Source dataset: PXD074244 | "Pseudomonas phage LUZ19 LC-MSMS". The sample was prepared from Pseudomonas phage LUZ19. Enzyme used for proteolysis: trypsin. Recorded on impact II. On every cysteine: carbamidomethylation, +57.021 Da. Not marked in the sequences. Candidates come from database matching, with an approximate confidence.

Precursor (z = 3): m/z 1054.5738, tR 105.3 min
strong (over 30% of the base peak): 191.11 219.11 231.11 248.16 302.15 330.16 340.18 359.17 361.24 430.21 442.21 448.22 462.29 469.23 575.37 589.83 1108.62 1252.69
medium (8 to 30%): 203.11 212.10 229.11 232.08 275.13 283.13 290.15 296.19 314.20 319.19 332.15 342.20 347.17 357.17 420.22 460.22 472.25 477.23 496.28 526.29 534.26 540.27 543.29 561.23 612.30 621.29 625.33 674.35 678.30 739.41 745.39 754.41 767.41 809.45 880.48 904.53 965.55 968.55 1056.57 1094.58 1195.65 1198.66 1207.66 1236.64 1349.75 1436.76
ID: AFAGTIENLIRPLEEAALGSGFTEVITITK - 90%
Modifications: none
Formula: C143H233N35O45
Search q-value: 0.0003
Protein: Phage particle protein (gp48, A9J7E5)
Protein's organism: Pseudomonas phage
Fragment ions: b2 (219.11), y2 (248.16), b3 (290.15), internal TEV (330.16), b4 (347.17), y3 (361.24), a5 (420.22), b5-H2O (430.21), b5 (448.22), y4 (462.29), internal PLEE (469.23), internal FTEV (477.23), internal RPLE (496.28), internal PLEEA (540.27), b6-H2O (543.29), y5 (575.37), y11-NH3 2+ (589.83), b14-H2O 2+ (754.41), y8 (904.53), y10 (1108.62), y11 (1195.65), y12 (1252.69), y27 2+ (1436.76)